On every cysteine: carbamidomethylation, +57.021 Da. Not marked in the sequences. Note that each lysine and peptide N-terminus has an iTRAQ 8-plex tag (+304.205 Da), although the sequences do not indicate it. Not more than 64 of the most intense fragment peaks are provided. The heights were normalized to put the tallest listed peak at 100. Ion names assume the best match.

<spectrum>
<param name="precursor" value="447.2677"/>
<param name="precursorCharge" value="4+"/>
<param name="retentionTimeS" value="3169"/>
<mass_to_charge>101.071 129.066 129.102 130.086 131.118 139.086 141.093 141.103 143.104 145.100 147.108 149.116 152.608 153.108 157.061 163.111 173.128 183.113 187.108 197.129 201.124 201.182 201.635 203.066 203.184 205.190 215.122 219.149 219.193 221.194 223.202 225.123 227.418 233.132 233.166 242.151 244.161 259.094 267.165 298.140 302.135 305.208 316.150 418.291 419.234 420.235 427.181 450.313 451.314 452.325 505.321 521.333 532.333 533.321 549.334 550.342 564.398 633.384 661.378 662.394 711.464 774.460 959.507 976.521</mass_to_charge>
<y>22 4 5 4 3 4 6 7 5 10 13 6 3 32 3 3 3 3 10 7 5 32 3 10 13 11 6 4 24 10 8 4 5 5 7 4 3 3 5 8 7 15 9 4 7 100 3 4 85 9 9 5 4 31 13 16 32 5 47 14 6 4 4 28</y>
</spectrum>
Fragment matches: 451.314 [y1 +K], 564.398 [y2 +L], 711.464 [y3 +F], 420.235 [b1 +D], 533.321 [b2 +L], 661.378 [b3 +Q], 774.460 [b4 +L], 976.521 [b6 +SD], 505.321 [a2], 633.384 [a3], 173.128 [LS-CO internal], 183.113 [LS-H2O internal], 201.124 [LS internal], 203.066 [SD internal], 242.151 [LQ internal], 298.140 [LSD-H2O internal], 316.150 [LSD internal], 101.071 [Q immonium], 305.208 [cleaved tag]
Putative peptide: DLQLSDVFLK
Reliability: 0.99
Competing matches: nothing close
Explained intensity: 54%; Measured neutral mass: 1785.042 Da; Order not fixed by the main ion series: S5-D6

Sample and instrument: Sample species: Capra hircus. Sample conditions: strain: Anhui white goat; material: ovary; itraq mix: prepubertal and pubertal ovaries. The protease here was trypsin. For these measurements the instrument was Q Exactive HF.